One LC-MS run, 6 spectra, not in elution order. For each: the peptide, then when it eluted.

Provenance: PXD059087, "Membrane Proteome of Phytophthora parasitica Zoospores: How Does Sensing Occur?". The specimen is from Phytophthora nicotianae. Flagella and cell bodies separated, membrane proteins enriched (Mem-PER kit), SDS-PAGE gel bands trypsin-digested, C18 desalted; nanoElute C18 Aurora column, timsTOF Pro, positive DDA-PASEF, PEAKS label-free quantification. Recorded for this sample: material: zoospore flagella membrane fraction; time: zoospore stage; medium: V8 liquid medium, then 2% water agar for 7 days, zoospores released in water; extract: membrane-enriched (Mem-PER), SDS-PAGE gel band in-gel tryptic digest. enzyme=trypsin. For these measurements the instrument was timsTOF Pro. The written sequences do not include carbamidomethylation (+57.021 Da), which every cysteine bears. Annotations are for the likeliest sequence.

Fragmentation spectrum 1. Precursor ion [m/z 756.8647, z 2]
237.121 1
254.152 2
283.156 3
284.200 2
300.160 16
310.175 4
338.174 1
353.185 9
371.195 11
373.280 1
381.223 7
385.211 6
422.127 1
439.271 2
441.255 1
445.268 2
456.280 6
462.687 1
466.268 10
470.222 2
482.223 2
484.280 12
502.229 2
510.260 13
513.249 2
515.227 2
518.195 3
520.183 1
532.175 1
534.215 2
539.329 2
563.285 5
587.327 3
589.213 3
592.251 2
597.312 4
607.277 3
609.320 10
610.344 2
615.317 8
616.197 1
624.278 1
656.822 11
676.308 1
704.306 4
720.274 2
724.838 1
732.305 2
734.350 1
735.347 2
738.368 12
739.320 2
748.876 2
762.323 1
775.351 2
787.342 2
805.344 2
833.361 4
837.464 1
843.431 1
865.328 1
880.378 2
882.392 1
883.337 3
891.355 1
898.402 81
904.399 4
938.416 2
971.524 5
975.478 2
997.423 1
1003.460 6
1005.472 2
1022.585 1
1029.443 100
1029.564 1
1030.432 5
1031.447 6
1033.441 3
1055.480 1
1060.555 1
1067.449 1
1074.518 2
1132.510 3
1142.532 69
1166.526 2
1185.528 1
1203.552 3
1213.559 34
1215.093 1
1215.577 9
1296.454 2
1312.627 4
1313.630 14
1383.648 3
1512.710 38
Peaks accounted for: 284.200: int VAL, 300.160: b3, 310.175: y2, 353.185: b4-H2O, 371.195: b4, 466.268: b5-H2O, 484.280: b5, 510.260: y4, 515.227: y8++, 518.195: int CEVQ[Deamidated], 587.327: a6, 597.312: b6-H2O, 607.277: y10++, 609.320: y5, 615.317: b6, 656.822: y11++, 738.368: y6, 775.351: b7, 880.378: y7-H2O, 898.402: y7, 904.399: b8, 1003.460: b9, 1029.443: y8, 1132.510: b10, 1142.532: y9, 1185.528: b11-H2O, 1203.552: b11, 1213.559: y10, 1312.627: y11, 1383.648: y12, 1512.710: p
Leading candidate: EAVALMCEVQ[Deamidated]AYK [secure]
tR = 30.8 min

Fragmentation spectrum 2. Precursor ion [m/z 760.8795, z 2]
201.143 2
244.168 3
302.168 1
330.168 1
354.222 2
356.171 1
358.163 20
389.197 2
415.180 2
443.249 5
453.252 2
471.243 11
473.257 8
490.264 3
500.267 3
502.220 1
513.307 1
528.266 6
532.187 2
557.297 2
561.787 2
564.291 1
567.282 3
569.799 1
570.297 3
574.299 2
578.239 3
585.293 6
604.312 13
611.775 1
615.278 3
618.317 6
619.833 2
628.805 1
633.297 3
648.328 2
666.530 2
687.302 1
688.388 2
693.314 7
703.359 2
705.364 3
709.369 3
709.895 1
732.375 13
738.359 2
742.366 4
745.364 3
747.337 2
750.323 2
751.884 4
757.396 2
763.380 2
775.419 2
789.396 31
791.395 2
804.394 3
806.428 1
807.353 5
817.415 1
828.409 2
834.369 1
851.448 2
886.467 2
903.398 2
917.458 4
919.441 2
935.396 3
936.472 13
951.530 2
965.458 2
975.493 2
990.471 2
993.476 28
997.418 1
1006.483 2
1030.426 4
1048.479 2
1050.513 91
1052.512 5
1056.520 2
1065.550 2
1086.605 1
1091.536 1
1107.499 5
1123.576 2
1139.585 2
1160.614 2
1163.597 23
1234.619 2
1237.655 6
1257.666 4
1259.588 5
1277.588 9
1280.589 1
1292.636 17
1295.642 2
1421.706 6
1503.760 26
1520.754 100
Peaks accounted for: 244.168: y2, 330.168: a3, 358.163: b3, 443.249: a4, 471.243: b4, 528.266: b5, 557.297: a6, 567.282: b6-H2O, 585.293: b6, 604.312: y5, 732.375: y6, 751.884: p-H2O++, 789.396: y7, 919.441: y8-NH3, 936.472: y8, 993.476: y9, 1048.479: b10, 1050.513: y10, 1163.597: y11, 1259.588: b12-H2O, 1277.588: b12, 1292.636: y12, 1520.754: p
Leading candidate: VEEIGGFGQMTQPK [secure]
tR = 25.0 min

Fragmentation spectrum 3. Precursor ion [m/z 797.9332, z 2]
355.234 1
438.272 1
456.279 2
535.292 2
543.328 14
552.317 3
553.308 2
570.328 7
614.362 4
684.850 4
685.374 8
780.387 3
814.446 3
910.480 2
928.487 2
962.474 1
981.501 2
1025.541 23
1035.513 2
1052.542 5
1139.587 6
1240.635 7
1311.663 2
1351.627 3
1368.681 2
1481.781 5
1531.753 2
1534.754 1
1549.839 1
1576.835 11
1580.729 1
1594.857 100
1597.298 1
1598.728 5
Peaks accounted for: 355.234: b4, 438.272: b5-H2O, 456.279: b5, 543.328: y5, 552.317: b6-H2O, 553.308: b6-NH3, 570.328: b6, 614.362: y6, 684.850: y14++, 814.446: y8, 928.487: y9, 981.501: b10, 1025.541: y10, 1035.513: b11-NH3, 1052.542: b11, 1139.587: y11, 1240.635: y12, 1311.663: y13, 1368.681: y14, 1481.781: y15, 1594.857: p
Leading candidate: ILGATNPNQ[Deamidated]AAPGTLR [probable]
tR = 21.0 min

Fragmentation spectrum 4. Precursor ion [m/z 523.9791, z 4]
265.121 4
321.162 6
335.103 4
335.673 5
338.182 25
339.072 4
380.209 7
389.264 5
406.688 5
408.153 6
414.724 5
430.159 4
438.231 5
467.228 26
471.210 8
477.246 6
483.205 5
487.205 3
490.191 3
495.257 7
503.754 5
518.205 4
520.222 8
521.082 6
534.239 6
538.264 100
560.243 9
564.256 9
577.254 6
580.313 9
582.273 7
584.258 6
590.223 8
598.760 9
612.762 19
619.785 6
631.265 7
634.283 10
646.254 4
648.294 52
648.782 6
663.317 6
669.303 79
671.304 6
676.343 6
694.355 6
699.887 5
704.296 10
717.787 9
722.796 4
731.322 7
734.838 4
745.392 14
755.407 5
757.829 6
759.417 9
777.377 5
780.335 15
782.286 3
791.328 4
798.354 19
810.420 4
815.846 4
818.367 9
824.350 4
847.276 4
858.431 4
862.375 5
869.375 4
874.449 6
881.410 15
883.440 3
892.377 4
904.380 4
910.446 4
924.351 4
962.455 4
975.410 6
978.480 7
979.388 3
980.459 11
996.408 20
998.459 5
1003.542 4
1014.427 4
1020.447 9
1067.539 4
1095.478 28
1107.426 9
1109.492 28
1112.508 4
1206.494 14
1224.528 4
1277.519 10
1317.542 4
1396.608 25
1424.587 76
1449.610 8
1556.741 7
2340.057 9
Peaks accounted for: 321.162: y2-NH3, 338.182: y2, 430.159: b4, 467.228: y3, 490.191: b9-NH3++, 538.264: y4, 612.762: b11++, 669.303: y5, 704.296: b13-NH3++, 780.335: y6-H2O, 798.354: y6, 824.350: b7, 869.375: y7, 979.388: b9-NH3, 996.408: b9, 1095.478: b10, 1206.494: b11-H2O, 1224.528: b11, 1277.519: b12-H2O, 1396.608: a13, 1424.587: b13
Leading candidate: DAENEHKGDVEAEMAEYR [secure]
tR = 14.9 min

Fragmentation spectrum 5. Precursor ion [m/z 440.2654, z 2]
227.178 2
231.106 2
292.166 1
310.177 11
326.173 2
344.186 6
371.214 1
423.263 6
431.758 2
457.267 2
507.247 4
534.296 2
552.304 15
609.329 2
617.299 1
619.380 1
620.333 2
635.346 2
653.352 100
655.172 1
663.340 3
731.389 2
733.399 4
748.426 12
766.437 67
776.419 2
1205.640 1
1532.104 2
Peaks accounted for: 227.178: b2, 292.166: y2-H2O, 310.177: y2, 423.263: y3, 457.267: b4, 507.247: int TEIY, 534.296: y4-H2O, 552.304: y4, 635.346: y5-H2O, 653.352: y5, 748.426: y6-H2O, 766.437: y6
Leading candidate: ILTEIYK [secure]
tR = 19.5 min

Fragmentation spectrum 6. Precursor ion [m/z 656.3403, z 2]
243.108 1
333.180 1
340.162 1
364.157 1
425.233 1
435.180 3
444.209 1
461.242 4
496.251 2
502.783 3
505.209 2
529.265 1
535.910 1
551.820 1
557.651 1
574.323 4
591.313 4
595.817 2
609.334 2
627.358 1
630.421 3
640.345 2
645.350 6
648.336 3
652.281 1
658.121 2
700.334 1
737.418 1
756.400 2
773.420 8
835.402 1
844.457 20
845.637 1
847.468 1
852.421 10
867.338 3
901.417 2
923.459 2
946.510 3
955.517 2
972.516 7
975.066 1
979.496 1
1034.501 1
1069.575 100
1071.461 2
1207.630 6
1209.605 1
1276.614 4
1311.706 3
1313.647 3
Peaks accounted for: 243.108: b2, 333.180: y3, 340.162: b3, 444.209: y4-NH3, 461.242: y4, 496.251: int PQAQA, 574.323: y5, 627.358: y6-H2O, 645.350: y6, 756.400: y7-NH3, 773.420: y7, 844.457: y8, 972.516: y9, 979.496: b9, 1069.575: y10
Leading candidate: NQPQAQALQDAK [secure]
tR = 5.2 min